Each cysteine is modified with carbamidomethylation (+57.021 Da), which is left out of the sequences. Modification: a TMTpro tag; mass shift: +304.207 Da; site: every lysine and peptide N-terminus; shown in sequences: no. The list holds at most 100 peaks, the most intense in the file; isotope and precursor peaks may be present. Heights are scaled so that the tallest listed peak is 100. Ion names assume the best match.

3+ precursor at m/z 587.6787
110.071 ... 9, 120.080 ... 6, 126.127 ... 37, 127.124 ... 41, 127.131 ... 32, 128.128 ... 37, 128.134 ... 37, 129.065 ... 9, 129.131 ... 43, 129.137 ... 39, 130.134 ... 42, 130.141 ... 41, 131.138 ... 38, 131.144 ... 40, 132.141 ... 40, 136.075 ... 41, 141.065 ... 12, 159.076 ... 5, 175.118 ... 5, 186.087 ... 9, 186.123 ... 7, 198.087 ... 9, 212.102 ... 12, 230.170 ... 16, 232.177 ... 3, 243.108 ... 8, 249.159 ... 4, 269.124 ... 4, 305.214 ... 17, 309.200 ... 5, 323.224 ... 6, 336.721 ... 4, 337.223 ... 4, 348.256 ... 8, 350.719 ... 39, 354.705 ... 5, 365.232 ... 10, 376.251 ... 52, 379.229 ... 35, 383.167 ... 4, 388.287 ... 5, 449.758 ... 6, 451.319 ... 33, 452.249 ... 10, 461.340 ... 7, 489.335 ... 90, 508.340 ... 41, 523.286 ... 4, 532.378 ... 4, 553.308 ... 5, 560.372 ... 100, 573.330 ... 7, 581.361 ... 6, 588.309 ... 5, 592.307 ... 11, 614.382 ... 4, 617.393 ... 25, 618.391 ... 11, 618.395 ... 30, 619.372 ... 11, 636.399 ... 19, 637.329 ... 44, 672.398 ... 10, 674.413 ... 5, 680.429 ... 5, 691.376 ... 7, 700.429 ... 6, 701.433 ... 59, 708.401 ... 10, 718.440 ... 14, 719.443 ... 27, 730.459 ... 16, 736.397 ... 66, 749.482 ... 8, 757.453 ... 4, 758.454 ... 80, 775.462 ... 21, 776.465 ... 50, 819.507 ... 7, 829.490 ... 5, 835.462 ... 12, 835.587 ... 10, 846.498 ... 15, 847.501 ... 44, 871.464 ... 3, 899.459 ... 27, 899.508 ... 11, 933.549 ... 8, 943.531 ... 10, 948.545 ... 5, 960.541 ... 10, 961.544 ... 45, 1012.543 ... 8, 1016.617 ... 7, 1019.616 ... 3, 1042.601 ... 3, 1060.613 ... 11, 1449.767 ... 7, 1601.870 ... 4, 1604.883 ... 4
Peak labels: reporter at 126.127, reporter at 127.124, reporter at 127.131, reporter at 128.128, reporter at 128.134, reporter at 129.131, reporter at 129.137, reporter at 130.134, reporter at 130.141, reporter at 131.138, reporter at 131.144, reporter at 132.141, imm Y at 136.075, cleaved tag at 305.214, y1+ at 451.319, b1+ at 452.249, y2+ at 508.340, b2+ at 523.286, b3-CH4SO+ at 573.330, y3-H2O+ at 618.391, y3-NH3+ at 619.372, y3+ at 636.399, b3+ at 637.329, b4-CH4SO+ at 672.398, a4+ at 708.401, b4+ at 736.397, y4+ at 749.482, b5-CH4SO+ at 835.462, a5+ at 871.464, b5+ at 899.459, b6-CH4SO+ at 948.545, b6+ at 1012.543
Interpretation: M[Oxidation]ANVYLIQGK (confidence 99%)
Modified residues: oxidation on M1; Elemental formula: C67[13C]14H135N15[15N]4O21S; Monoisotopic mass: 1760.0152 Da; Explained intensity: 44%; From protein: Procollagen-lysine,2-oxoglutarate 5-dioxygenase 2 (Plod2, Q9R0B9); Protein positions: 461-470; Organism: Mus musculus; Measured neutral mass: 1760.014 Da; Peptide ends: one end was not made by the enzyme

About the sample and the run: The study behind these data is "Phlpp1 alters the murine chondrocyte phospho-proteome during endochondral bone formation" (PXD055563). The sample was prepared from Mus musculus. Cell lysis in SDS/TEAB, S-trap trypsin digestion, TMTpro labelling, basic pH fractionation into 12 concatenated fractions; part analysed as total proteome, rest Fe-NTA phosphopeptide enriched; nanoLC C18 120 min gradient, Orbitrap Eclipse DDA. Recorded for this sample: material: chondrocytes; extract: total protein (unenriched); fraction: 02. The proteins were cleaved with trypsin.